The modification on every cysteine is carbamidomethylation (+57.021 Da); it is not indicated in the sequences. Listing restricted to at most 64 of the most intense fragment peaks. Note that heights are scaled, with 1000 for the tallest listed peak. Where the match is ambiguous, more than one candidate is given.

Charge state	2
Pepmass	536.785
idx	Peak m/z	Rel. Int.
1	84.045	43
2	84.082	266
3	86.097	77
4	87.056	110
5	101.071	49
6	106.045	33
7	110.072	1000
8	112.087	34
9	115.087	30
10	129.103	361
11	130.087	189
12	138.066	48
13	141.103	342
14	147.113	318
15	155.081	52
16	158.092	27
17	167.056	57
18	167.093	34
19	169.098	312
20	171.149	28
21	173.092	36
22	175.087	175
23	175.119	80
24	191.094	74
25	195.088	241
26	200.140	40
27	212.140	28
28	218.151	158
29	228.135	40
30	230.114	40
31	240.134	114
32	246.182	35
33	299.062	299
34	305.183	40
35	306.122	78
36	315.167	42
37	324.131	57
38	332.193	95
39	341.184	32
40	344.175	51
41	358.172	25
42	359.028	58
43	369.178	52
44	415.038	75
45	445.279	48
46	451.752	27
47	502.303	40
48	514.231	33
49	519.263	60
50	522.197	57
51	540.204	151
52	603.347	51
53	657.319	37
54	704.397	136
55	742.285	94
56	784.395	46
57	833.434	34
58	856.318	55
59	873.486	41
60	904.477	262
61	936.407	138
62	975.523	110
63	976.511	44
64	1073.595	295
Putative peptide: PAAETTGAQVK
Match confidence: 99%
Other contenders: none found
Monoisotopic mass: 1071.5560 Da; Explained intensity: 40%; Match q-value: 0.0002; Taxon: Streptomyces rimosus; Precursor neutral mass: 1071.555 Da
Ion assignments: 84.045 (imm E-18), 84.082 (imm K-17), 101.071 (imm Q), 129.103 (y1-18), 130.087 (y1-17), 141.103 (a2), 147.113 (y1), 169.098 (b2), 212.140 (a3), 230.114 (TGA internal), 240.134 (b3), 246.182 (y2), 341.184 (a4), 358.172 (TGAQ internal), 369.178 (b4), 445.279 (y4), 502.303 (y5), 603.347 (y6), 704.397 (y7), 833.434 (y8), 904.477 (y9), 975.523 (y10)

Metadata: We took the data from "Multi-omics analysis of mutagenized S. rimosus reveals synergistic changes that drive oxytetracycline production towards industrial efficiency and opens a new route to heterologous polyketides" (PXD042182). The analysed material came from Streptomyces rimosus subsp. rimosus. Conditions of this sample: material: cells. Enzyme: trypsin. Source instrument: Q Exactive HF. Peaks come from MaxQuant's processed lists, in which most multiply charged fragments are given as 1+.